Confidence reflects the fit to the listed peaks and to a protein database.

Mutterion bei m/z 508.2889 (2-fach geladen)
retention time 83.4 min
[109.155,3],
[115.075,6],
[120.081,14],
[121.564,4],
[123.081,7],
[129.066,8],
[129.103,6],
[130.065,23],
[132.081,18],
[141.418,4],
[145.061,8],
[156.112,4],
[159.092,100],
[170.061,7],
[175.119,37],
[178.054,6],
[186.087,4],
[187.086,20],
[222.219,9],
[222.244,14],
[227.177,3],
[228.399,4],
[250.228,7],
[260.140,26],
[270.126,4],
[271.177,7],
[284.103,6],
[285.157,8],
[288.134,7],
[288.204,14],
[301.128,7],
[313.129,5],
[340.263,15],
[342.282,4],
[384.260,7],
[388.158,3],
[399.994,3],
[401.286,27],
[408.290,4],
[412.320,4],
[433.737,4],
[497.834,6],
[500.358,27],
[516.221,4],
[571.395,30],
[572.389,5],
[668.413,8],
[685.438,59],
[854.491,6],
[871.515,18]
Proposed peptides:
  [Carbamyl]-TWNAVLLR	secure, 99%
PTMs: carbamylation on the N-terminus | Elemental formula: C46H74N14O12 | Calculated mass: 1014.5611 Da | Protein match: UDP-glucose 4-epimerase (GALE, Q14376) | Location: 177-184 | Organism: Homo sapiens
What each peak is: 159.092 Imm-W; 685.438 y6; 175.119 y1; 571.395 y5; 401.286 y3; 500.358 y4; 871.515 y7; 288.204 y2; 668.413 y6-NH3; 145.061 b1; 285.157 int(NAV); 384.260 y3-NH3; 301.128 int(WN); 271.177 y2-NH3; 854.491 y7-NH3; 313.129 b2-H2O; 186.087 int(NA); 516.221 b4; 227.177 int(LL)

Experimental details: The origin of the sample is Homo sapiens. Sample details: material: colon tissue; method: LC-MS/MS, Q Exactive HF. For digestion, trypsin was used. Fragmentation was done with HCD.